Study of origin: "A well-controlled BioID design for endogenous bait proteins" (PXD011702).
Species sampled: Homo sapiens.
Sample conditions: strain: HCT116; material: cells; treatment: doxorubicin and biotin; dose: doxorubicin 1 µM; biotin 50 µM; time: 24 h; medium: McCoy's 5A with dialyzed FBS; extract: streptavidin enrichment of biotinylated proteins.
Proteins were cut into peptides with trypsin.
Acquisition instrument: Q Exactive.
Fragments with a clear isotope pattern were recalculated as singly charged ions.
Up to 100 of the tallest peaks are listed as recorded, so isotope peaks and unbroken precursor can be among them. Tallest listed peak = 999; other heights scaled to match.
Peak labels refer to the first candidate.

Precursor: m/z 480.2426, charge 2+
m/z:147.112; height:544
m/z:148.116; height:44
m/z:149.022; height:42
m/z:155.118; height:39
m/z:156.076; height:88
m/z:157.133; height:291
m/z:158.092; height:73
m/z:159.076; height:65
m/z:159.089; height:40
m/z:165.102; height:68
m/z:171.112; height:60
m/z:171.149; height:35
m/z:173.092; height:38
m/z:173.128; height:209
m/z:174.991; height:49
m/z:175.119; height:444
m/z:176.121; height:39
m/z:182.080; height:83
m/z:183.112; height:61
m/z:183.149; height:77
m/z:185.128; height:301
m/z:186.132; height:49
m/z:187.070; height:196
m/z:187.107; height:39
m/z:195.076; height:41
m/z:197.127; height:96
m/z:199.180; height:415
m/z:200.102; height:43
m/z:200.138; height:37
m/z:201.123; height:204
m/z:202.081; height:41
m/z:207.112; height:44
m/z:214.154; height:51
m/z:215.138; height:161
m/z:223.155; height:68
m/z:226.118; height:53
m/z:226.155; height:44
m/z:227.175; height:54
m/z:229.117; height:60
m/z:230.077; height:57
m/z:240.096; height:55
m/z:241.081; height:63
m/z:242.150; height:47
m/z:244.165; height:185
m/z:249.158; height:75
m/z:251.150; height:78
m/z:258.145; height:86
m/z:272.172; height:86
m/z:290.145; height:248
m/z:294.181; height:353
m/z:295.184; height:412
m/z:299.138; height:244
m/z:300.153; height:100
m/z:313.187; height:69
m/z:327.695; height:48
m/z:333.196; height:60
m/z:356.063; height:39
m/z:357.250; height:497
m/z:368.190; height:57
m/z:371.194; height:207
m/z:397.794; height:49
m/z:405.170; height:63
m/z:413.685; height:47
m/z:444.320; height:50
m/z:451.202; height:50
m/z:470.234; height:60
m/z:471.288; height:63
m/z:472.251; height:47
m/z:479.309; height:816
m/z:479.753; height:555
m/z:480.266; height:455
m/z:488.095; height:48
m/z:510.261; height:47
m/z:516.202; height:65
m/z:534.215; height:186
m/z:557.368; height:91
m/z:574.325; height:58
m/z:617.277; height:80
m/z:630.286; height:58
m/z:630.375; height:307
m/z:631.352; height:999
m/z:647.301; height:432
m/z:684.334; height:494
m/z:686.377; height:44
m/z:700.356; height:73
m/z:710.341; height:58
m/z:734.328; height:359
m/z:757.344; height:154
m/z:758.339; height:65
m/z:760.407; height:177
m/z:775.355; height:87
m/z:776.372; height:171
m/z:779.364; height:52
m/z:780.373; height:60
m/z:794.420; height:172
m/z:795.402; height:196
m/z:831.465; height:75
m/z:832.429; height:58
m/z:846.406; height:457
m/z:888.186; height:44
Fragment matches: 175.119 [y1+ +R], 290.145 [y2+ +D], 405.170 [y3+ +D], 534.215 [y4+ +E], 647.301 [y5+ +I], 775.355 [y6+ +Q], 846.406 [y7+ +A], 185.128 [b2+ +LA], 313.187 [b3+ +Q], 158.092 [y1-NH3+], 516.202 [y4-H2O+], 757.344 [y6-H2O+], 157.133 [a2+], 371.194 [internal-QIE], 176.121 [y1+ iso1], 186.132 [b2+ iso1]
Peptide: LAQIEDDR
Match probability: 0.99
Also possible: none close
Calculated mass: 958.4720 Da
Precursor error: -1.4 ppm
Intensity explained: 21%
Backbone bonds with an ion: 7 of 7
Neutral mass: 958.471 Da
Stretches of unproven order: none